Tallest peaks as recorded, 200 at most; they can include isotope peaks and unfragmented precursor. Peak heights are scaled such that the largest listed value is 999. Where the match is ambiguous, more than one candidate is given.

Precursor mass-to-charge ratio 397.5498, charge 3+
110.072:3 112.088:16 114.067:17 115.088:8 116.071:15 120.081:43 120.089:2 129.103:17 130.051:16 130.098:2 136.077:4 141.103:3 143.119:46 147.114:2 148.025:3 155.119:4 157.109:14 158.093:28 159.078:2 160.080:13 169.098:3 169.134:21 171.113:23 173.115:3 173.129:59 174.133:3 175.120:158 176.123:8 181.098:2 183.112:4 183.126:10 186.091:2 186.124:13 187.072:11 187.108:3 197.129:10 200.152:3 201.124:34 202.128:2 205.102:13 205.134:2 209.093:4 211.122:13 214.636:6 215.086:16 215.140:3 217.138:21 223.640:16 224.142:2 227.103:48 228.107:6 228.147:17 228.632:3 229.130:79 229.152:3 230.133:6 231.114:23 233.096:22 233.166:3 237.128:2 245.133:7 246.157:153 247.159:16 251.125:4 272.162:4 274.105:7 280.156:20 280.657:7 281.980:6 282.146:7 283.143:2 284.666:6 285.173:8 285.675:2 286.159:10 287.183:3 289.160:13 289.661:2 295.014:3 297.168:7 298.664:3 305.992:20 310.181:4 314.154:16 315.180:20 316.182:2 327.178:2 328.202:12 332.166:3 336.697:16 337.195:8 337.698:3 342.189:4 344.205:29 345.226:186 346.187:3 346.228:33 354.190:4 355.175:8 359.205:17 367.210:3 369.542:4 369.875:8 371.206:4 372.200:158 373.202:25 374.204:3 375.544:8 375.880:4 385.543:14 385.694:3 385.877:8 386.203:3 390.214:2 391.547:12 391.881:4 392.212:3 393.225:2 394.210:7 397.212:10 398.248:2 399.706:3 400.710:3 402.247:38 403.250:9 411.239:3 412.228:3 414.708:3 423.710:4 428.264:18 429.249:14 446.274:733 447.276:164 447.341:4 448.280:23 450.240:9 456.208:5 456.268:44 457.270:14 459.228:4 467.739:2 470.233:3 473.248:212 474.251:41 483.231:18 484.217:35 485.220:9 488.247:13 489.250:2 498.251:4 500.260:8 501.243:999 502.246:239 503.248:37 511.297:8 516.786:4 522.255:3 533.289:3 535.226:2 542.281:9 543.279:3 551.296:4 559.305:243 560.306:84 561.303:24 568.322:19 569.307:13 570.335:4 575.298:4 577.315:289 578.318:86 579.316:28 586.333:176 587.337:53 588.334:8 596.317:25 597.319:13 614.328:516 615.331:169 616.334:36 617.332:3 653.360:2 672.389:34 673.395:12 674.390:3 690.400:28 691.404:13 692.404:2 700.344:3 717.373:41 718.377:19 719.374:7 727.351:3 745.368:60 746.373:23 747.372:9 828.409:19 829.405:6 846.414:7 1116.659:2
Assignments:
y1 +R 175.120
y2 +A 246.157
y3 +V 345.226
y3^2 173.115
y4 +T 446.274
y4^2 223.640
y5 +M 577.315
y5^2 289.160
y6 +L 690.400
b2 +RA 228.147
b3 +S 315.180
b3^2 158.093
b4 +G 372.200
b5 +E 501.243
b5^2 251.125
b6 +L 614.328
b7 +M 745.368
b8 +T 846.414
b8^2 423.710
b9^2 +V 473.248
y1-H2O 157.109
y2-NH3 229.130
y3-NH3 328.202
y4-H2O 428.264
y4-NH3 429.249
y4-H2O^2 214.636
y5-H2O 559.305
y5-H2O^2 280.156
y6-H2O 672.389
y6-H2O^2 336.697
b2-NH3 211.122
b3-H2O 297.168
b4-H2O 354.190
b4-NH3 355.175
b5-H2O 483.231
b5-NH3 484.217
b6-H2O 596.317
b6-H2O^2 298.664
b8-H2O 828.409
b8-H2O^2 414.708
a2 200.152
a3 287.183
a4 344.205
a6 586.333
a7 717.373
p-H2O^3 391.547
int VA-CO 143.119
int AS 159.078
int VA 171.113
int TV-CO 173.129
int TV-H2O 183.112
int GE 187.072
int TV 201.124
int MT-CO 205.102
int MT-H2O 215.086
int LM-CO 217.138
int MT 233.096
int LM 245.133
int TVA 272.162
int SGE 274.105
int MTV-H2O 314.154
int MTV 332.166
Imm-R-NH3 112.088
int TV-CO 13C 174.133
y1 13C 176.123
int TV 13C 202.128
y4-H2O^2 13C 215.140
y4^2 13C 224.142
b2 13C 229.152
y2-NH3 13C 230.133
y2 13C 247.159
y5-H2O^2 13C 280.657
y5^2 13C 289.661
b3 13C 316.182
y3 13C 346.228
b4 13C 373.202
b4 13C2 374.204
p-H2O^3 13C 391.881
p-H2O^3 13C2 392.212
y4 13C 447.276
y4 13C2 448.280
b5-NH3 13C 485.220
b5 13C 502.246
b5 13C2 503.248
y5-H2O 13C 560.306
y5 13C 578.318
y5 13C2 579.316
a6 13C 587.337
b6-H2O 13C 597.319
b6 13C 615.331
b6 13C2 616.334
b6 13C3 617.332
y6-H2O 13C 673.395
y6 13C 691.404
y6 13C2 692.404
a7 13C 718.377
a7 13C2 719.374
b7 13C 746.373
b7 13C2 747.372
Best match: RASGELMTVAR (prob. 99%)
Modified residues: none
Chemical formula: C48H87N17O16S
Error: +3.2 ppm
Matched intensity: 88%
Backbone bonds with an ion: 9 of 10
Species: Homo sapiens
Observed mass: 1189.628 Da
Residues whose order the peaks leave open: R1-A2

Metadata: The sample comes from Homo sapiens. Cleaved with trypsin. The spectra were recorded with HCD fragmentation.